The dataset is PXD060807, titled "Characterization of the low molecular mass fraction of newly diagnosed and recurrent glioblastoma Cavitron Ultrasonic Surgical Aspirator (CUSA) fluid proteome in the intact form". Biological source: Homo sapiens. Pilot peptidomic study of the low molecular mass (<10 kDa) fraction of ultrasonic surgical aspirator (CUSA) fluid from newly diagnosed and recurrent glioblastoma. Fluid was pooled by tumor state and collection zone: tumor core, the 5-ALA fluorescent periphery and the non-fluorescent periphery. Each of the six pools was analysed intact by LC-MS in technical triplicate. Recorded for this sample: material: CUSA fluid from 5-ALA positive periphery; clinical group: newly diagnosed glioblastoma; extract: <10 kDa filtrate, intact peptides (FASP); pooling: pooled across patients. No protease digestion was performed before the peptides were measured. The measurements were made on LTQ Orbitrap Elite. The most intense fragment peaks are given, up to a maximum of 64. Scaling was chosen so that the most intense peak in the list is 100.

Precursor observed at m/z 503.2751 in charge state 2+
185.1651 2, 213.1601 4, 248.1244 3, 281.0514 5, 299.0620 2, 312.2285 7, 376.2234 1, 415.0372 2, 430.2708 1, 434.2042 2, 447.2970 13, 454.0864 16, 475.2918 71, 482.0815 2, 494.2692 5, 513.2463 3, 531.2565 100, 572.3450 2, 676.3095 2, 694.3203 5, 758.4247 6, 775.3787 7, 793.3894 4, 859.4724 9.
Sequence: LVVYPWTQ
Probability correct: 0.99
PTMs: none
Formula: C50H72N10O12
Calculated mass: 1004.5331 Da
Residues the ladder does not order: L1-V2
Peak identities: 185.17 = a2+ | 213.16 = b2+ | 248.12 = y2+ | 312.23 = b3+ | 434.20 = y3+ | 447.30 = a4+ | 475.29 = b4+ | 494.27 = prec-H2O++ | 513.25 = y4-H2O+ | 531.26 = y4+ | 572.35 = b5+ | 676.31 = y5-H2O+ | 694.32 = y5+ | 758.42 = b6+ | 775.38 = y6-H2O+ | 793.39 = y6+ | 859.47 = b7+